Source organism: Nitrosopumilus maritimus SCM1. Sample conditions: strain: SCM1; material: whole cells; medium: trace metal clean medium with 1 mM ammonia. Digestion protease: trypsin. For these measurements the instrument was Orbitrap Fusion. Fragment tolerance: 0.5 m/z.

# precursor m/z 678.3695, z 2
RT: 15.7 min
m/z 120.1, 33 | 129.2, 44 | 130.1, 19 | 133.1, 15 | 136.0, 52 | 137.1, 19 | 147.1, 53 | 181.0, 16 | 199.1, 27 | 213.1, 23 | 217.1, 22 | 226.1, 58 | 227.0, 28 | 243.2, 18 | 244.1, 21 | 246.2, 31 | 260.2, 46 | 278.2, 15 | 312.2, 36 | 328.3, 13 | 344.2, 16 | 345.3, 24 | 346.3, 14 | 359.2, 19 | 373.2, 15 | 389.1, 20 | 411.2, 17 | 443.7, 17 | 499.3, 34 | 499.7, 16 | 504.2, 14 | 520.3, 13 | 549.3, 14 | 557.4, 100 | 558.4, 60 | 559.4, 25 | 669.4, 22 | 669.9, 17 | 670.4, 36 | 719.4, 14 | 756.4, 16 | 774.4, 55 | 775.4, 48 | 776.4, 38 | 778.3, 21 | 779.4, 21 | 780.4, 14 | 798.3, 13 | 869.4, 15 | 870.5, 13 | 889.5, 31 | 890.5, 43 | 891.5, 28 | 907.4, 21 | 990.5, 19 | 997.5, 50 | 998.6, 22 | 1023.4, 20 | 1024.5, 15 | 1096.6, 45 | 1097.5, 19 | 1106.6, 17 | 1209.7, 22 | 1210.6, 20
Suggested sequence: NGRPEDSLQVLK
P(correct): 0.99
Competing matches: none
PTMs: none; Chemical formula: C57H98N18O20; Precursor error: +2.9 ppm; Bond coverage: 7 of 11; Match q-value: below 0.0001; Protein match: Enolase (eno, A9A429); Position in protein: 53-64
Peak assignments: 129.2: y1-H2O | 147.1: y1 | 243.2: y2-NH3 | 260.2: y2 | 328.3: b3 | 344.2: y6^2 | 359.2: y3 | 499.3: b9^2 | 756.4: b7 | 869.4: b8 | 997.5: b9 | 998.6: b9 iso1 | 1096.6: b10 | 1097.5: b10 iso1 | 1209.7: b11 | 1210.6: b11 iso1